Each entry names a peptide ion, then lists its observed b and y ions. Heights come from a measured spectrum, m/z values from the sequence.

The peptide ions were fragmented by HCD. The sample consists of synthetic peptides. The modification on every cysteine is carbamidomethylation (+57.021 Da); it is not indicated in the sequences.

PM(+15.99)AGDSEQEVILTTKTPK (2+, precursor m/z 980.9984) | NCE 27
147.113	120	y1
244.166	819	y2
245.095	669	b2
345.213	400	y3
488.181	999	b5
574.356	490	y5
675.404	440	y6
704.256	200	b7
788.488	569	y7
832.314	140	b8
858.954	490	y16^2+
859.419	999	b16^2+
901.572	509	y8
907.946	170	b17^2+
932.472	440	y17^2+
961.357	300	b9
1000.640	260	y9
1060.425	270	b10
1129.683	340	y10
1173.509	450	b11
1257.741	370	y11
1286.593	420	b12
1386.784	260	y12
1387.641	190	b13
1473.816	659	y13
1488.689	140	b14
1588.843	230	y14
1616.784	210	b15
1645.864	190	y15
1716.901	679	y16
1717.831	150	b16

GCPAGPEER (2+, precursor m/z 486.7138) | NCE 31
175.119	40	y1
218.059	230	b2
304.162	20	y2
378.188	889	y7^2+
386.149	20	b4
530.257	70	y4
587.278	330	y5
658.315	180	y6
755.368	999	y7

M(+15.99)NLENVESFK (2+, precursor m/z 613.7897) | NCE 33
147.113	240	y1
262.086	819	b2
294.181	210	y2
375.170	380	b3
381.213	549	y3
504.212	50	b4
510.256	430	y4
609.324	240	y5
618.255	30	b5
717.324	30	b6
723.367	629	y6
852.410	999	y7
965.494	549	y8
1079.537	180	y9